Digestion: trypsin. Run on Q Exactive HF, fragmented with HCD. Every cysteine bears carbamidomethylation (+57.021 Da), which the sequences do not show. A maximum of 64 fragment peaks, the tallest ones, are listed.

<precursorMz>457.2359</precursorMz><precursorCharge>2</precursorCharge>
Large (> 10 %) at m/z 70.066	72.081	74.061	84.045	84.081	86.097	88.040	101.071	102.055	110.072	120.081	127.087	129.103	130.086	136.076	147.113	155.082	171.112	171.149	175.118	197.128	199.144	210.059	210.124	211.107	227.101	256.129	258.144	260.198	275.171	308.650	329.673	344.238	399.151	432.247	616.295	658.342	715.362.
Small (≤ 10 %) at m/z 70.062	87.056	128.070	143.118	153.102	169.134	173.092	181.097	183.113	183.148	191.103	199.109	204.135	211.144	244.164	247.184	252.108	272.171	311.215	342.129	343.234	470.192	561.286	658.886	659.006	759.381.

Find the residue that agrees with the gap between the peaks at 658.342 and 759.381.
It works out to 101.039, which fits threonine (T) (residue mass 101.048).

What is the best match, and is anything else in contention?
GPTPEGDLK
Est. probability: 99%

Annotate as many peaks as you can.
{"70.066": "immonium P", "74.061": "immonium T", "84.045": "immonium E-H2O", "84.081": "immonium K-NH3", "86.097": "immonium L/I", "88.040": "immonium D", "102.055": "immonium E", "127.087": "a2", "129.103": "y1-H2O", "130.086": "y1-NH3", "147.113": "y1", "155.082": "b2", "256.129": "b3", "260.198": "y2", "329.673": "y6++", "399.151": "int. PEGD", "432.247": "y4", "561.286": "y5", "658.342": "y6", "759.381": "y7"}

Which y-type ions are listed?
y1, y2, y4, y5, y6 and y7.

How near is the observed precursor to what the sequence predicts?
Since the calculated m/z is 457.2349, the error works out to +2.2 ppm.

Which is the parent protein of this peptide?
Cuticle collagen dpy-10 (dpy-10, P35800, Caenorhabditis elegans), residues 249 to 257.

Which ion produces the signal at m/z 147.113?
Ion: y1. m/z: 147.113. Corresponds to the last residue (K), charge 1+.